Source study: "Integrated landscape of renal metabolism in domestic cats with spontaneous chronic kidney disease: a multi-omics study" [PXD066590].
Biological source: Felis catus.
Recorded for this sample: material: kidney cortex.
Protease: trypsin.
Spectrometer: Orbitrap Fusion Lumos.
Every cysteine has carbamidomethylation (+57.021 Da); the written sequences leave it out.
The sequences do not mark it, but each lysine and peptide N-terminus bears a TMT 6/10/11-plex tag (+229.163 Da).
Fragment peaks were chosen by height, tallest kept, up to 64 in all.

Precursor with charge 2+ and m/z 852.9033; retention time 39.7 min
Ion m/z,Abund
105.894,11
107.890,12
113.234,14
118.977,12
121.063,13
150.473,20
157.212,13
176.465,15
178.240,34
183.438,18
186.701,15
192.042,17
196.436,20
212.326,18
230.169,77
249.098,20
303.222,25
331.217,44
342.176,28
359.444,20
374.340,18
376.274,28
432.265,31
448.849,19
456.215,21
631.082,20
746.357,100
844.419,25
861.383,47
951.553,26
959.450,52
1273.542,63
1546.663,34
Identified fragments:
ion	m/z
whole tag	230.169
a1	303.222
b1	331.217
y3-17	342.176
b2	432.265
y4-17	456.215
y6	746.357
b6	844.419
y7	861.383
b7	959.450
y11	1273.542
Ranking:
* TTPEADDWSNPSR (prob. 0.90)
Modified residues: only the fixed ones; Chemical formula: C69[13C]4H110N19[15N]O27; Share of listed intensity explained: 55%; Bond coverage: 4 of 12; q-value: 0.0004; Protein match: Protein-serine/threonine kinase (PDK3, A0ABI7YB08); Taxon: Felis catus; Measured neutral mass: 1703.792 Da; Order taken from the database: P3-D6, W8-R13